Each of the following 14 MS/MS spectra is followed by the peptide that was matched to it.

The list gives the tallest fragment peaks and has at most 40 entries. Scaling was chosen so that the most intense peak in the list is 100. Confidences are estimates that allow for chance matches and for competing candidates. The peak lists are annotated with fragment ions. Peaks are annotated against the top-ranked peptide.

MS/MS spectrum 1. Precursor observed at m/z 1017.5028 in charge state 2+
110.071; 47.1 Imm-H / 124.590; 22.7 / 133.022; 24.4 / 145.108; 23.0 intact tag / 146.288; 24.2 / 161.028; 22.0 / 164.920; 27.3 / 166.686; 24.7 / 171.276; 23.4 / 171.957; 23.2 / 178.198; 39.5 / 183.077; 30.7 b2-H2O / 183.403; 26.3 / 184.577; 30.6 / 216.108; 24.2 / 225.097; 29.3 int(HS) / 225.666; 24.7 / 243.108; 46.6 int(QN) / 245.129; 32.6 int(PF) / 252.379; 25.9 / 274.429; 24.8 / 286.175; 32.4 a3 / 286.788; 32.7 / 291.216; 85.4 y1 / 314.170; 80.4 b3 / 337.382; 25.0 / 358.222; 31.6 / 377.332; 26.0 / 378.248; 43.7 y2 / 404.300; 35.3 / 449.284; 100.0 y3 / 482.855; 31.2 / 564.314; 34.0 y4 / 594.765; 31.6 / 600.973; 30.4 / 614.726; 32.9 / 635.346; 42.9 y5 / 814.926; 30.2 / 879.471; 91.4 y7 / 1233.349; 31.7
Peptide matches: {"[+42.0106]-SAIQNLHSFDPFADASK[+144.1021]": "highly likely"}

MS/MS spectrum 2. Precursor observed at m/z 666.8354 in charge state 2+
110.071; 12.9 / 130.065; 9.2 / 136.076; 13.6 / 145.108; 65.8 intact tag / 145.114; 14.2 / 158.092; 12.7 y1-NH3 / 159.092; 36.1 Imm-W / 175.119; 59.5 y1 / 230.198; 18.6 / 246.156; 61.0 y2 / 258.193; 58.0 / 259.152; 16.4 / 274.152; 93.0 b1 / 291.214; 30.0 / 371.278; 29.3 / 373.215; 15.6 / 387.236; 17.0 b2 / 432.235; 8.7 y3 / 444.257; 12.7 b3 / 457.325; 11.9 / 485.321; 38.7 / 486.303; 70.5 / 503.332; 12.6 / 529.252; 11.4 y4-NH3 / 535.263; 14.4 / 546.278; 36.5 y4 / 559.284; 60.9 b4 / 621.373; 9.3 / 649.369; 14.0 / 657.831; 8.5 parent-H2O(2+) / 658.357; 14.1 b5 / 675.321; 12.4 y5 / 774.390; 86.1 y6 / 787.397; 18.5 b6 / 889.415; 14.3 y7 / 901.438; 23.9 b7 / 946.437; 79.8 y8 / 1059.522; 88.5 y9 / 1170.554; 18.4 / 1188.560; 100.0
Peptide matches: {"[+144.1021]-EIGDVENWAR": "almost certain"}

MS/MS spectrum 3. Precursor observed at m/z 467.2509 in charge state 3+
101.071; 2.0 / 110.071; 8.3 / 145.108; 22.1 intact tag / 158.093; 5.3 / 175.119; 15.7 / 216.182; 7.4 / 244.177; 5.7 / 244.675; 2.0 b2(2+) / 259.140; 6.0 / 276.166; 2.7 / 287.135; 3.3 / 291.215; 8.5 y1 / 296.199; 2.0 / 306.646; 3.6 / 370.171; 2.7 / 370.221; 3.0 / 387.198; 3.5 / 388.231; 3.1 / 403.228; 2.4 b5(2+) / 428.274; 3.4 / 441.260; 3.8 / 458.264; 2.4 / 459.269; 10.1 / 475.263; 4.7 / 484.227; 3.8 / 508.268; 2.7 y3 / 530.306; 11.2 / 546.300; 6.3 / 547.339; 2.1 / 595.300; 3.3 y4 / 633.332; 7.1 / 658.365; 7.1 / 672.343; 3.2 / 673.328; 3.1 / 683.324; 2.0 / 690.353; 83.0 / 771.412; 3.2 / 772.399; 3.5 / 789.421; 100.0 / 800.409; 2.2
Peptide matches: {"[+144.1021]-K[+144.1021]AMGESGC[+57.0215]K[+144.1021]": "highly likely"}

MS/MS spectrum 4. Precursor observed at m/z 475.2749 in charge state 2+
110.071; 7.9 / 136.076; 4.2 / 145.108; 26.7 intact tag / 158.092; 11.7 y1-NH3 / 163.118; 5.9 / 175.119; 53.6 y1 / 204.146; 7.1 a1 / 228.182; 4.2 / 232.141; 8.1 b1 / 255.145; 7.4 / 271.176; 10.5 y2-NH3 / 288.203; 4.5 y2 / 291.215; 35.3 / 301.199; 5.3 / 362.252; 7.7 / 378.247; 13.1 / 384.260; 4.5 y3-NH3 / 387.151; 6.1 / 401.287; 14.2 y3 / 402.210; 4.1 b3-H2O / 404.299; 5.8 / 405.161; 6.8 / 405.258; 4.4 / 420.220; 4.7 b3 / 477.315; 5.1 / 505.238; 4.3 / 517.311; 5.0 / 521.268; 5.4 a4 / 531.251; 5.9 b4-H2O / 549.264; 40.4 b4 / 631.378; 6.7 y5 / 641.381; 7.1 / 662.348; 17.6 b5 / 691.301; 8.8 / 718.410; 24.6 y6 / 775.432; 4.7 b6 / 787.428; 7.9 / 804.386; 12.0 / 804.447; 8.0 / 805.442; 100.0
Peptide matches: {"[+144.1021]-SSTELLR": "almost certain"}

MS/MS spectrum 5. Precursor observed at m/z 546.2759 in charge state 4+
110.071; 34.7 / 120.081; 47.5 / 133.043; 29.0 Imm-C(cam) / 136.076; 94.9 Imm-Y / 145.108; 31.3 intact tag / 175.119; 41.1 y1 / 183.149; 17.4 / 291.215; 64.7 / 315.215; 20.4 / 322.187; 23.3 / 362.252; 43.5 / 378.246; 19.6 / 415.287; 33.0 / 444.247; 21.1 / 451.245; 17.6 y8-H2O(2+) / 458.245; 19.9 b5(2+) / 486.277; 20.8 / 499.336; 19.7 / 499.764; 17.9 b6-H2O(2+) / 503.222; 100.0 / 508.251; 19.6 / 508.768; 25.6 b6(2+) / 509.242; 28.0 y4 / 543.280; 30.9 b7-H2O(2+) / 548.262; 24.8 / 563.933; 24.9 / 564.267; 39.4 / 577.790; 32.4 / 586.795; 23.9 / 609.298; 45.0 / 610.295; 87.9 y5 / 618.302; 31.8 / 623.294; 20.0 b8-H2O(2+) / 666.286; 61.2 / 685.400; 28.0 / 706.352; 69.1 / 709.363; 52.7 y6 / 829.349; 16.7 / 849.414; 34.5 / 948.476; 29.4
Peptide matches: {"[+144.1021]-K[+144.1021]YDGYTSC[+57.0215]PLVTGYNR": "highly likely"}

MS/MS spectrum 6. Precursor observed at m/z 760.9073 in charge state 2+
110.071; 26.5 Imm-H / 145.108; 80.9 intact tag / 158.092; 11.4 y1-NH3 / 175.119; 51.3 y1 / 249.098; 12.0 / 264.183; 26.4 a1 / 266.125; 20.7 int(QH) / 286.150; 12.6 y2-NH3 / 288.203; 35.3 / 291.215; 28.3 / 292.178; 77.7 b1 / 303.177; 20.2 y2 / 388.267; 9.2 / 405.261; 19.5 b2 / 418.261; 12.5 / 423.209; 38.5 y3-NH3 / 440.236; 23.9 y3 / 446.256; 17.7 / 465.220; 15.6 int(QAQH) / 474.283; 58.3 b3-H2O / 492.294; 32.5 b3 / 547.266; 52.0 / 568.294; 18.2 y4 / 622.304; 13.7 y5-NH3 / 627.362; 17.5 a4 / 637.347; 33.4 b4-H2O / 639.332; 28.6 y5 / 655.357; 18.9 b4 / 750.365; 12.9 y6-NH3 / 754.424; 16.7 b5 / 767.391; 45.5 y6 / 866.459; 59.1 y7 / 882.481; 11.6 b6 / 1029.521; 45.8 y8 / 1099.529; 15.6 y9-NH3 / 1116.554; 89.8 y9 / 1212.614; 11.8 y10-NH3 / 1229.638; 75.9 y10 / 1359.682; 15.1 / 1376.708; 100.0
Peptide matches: {"[+144.1021]-FLSYVQAQHQR": "almost certain"}

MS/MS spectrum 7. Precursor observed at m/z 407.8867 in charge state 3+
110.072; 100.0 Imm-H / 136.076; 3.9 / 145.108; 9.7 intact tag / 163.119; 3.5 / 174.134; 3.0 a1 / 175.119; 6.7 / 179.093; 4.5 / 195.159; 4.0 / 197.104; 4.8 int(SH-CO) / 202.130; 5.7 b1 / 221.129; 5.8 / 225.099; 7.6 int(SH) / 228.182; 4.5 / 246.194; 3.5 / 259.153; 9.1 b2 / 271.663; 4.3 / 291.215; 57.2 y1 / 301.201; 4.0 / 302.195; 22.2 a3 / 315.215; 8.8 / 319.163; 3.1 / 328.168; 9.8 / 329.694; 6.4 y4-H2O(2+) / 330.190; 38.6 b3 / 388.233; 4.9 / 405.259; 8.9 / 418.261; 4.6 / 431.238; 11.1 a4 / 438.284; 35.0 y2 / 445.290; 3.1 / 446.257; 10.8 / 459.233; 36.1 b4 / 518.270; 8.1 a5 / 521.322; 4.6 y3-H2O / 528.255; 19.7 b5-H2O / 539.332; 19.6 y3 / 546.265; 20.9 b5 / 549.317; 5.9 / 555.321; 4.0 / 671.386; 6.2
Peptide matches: {"[+144.1021]-GGAESHTFK[+144.1021]": "almost certain"}

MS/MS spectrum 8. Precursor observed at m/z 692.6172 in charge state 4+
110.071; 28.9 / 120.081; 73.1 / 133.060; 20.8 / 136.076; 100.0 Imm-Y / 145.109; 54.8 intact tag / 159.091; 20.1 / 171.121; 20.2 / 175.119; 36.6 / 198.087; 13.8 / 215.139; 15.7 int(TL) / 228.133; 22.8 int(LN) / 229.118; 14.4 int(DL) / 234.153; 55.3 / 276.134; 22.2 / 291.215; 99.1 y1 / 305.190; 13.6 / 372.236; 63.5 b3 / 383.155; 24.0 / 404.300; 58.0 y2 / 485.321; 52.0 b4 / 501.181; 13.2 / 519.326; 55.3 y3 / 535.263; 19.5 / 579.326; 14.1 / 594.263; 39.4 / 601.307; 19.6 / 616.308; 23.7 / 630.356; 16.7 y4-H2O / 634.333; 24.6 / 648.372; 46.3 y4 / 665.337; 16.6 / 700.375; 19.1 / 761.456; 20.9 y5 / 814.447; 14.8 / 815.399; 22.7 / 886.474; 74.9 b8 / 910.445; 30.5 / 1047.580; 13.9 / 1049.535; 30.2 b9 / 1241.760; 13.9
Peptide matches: {"[+144.1021]-AGVLSQADYLNLVQC[+57.0215]ETLEDLK[+144.1021]": "highly likely"}

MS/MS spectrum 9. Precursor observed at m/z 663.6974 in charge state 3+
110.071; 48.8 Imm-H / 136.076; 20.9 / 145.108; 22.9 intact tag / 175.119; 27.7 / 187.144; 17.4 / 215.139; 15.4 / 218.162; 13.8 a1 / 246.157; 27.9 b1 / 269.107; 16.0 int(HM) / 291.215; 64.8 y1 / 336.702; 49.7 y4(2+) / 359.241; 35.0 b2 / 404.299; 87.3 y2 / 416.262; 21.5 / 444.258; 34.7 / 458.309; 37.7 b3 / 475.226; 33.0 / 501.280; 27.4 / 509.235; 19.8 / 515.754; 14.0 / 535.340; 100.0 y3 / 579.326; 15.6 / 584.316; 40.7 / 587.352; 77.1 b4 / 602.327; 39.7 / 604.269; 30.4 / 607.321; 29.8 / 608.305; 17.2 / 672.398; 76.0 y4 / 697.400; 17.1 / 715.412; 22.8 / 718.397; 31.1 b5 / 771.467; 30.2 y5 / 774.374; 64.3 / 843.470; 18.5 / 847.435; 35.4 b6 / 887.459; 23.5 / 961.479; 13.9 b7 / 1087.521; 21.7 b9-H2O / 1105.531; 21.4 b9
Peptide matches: {"[+144.1021]-TIVEMENSGLVHMLK[+144.1021]": "almost certain"}

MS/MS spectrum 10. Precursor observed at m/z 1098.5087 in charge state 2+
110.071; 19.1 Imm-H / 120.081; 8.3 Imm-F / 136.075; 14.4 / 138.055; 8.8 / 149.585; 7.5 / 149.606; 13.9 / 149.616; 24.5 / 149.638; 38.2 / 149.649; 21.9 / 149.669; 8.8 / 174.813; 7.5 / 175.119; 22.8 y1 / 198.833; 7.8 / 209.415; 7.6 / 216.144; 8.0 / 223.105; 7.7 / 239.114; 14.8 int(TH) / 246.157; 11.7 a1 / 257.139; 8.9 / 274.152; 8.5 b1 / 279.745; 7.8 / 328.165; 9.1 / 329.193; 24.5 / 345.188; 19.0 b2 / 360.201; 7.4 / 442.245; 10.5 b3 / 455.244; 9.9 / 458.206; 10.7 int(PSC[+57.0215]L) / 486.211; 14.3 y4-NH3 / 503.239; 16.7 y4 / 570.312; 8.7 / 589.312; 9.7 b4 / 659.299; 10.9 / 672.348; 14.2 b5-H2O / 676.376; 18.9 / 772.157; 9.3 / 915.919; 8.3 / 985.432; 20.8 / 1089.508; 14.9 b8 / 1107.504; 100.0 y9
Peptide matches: {"[+144.1021]-EAPFTHFDPSC[+57.0215]LFPAC[+57.0215]R": "highly likely"}

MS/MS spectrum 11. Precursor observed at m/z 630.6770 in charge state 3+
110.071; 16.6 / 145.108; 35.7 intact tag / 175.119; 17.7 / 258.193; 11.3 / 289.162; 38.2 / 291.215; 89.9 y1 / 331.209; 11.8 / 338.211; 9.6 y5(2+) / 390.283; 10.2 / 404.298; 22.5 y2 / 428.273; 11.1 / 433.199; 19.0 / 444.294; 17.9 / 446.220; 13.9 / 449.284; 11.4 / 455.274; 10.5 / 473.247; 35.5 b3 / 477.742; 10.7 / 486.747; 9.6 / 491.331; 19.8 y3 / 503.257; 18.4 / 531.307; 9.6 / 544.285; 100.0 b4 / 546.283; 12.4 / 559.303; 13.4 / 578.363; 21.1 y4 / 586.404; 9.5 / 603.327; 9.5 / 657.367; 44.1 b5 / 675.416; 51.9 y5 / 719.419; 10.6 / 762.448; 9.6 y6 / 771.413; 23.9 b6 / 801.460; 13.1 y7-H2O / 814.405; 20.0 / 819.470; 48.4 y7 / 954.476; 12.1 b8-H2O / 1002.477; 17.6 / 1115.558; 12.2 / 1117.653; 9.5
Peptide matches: {"[+144.1021]-AQEAINNSVGSPSSIK[+144.1021]": "almost certain"}

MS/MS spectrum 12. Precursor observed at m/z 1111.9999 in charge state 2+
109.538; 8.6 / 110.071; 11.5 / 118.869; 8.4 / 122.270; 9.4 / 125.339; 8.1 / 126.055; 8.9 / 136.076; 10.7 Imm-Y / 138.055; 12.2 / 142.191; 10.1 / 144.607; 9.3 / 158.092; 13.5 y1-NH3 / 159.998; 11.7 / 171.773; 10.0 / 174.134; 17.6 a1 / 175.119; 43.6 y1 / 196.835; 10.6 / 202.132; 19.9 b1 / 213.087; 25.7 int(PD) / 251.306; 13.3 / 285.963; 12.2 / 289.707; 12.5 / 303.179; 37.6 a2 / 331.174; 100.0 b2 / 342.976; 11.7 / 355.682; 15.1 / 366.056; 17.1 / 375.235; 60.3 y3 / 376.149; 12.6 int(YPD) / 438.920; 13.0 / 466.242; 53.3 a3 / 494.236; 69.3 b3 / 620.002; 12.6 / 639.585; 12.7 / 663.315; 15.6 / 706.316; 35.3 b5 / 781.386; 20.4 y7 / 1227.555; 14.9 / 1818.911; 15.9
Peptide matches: {"[+144.1021]-GEYPDYQQWMGFSDSIR": "highly likely"}

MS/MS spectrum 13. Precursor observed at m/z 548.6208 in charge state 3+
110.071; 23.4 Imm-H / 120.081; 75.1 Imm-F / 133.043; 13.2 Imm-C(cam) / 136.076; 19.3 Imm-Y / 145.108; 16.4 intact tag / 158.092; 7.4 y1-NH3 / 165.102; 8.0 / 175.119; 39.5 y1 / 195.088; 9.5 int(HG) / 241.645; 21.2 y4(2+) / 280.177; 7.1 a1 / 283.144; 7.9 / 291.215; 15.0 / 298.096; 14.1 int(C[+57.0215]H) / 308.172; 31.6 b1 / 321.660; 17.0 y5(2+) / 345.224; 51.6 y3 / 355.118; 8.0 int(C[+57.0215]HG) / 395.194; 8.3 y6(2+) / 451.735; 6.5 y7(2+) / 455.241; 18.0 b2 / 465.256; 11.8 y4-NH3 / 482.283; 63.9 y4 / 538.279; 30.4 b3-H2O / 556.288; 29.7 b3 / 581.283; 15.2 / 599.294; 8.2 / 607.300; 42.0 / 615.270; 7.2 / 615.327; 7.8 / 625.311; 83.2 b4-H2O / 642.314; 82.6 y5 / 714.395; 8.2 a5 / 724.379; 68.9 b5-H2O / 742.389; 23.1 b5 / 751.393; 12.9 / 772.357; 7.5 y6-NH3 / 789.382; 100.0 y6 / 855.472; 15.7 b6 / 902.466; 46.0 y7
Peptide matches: {"[+144.1021]-YFTSVLFC[+57.0215]HGIR": "almost certain"}

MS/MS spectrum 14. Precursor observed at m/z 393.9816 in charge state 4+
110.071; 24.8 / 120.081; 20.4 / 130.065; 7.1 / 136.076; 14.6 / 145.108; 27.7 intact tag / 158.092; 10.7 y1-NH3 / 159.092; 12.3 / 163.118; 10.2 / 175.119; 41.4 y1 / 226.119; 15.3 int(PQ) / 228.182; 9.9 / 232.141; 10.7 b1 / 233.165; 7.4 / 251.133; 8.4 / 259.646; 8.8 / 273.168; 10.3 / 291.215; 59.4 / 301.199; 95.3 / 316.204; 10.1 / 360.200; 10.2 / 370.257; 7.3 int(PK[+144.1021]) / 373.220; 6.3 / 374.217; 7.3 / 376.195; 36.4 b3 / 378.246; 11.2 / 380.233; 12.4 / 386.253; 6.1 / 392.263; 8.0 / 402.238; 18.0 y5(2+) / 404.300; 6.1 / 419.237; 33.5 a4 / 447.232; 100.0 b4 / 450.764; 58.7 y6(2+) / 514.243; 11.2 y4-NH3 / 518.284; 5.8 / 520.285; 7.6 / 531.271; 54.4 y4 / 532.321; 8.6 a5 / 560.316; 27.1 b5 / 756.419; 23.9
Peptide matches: {"[+144.1021]-SSGALLPK[+144.1021]PQMR": "almost certain"}

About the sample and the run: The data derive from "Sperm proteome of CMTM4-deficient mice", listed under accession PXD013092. The sample under study is from Mus musculus. Sample conditions: material: sperm; itraq mix: Cmtm4 knockout and wild type. The sample was digested using trypsin. Mass spectrometer used: Q Exactive.